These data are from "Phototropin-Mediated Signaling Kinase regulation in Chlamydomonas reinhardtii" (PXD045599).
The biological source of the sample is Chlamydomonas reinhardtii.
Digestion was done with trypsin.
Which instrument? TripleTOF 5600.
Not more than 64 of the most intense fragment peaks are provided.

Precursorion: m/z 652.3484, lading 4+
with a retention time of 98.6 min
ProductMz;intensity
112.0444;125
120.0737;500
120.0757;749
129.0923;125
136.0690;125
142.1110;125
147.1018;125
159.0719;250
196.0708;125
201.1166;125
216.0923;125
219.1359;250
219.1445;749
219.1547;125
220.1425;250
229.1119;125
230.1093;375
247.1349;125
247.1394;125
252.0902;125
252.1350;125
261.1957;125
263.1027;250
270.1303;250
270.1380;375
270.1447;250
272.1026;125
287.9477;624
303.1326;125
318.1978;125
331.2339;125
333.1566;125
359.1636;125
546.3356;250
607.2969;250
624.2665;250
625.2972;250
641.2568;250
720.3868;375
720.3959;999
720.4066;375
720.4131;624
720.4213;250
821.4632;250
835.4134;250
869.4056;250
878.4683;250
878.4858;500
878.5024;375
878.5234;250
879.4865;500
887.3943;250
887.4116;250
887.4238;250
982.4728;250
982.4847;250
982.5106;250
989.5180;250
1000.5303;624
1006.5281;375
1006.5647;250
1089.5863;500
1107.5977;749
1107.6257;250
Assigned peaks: 331.2339 y3 +ALK, 720.3868 y7, 878.4683 y9 +GT, 1006.5281 y10 +Q, 247.1394 b2 +FV, 625.2972 b6, 887.3943 b8 +FD, 982.5106 y19-H2O++, 607.2969 b6-H2O, 982.4728 b9-H2O
Peptide matches:
1. FVGTGYFDLVSTVITQGTSSTNALK: 0.90
Modified residues: none
Theoretical neutral mass: 2605.3275 Da
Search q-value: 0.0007
Measured neutral mass: 2605.364 Da
Stretches of unproven order: F1-V2, G3-Y6, F7-D8, L9-T15, G17-T18, S19-N22, A23-K25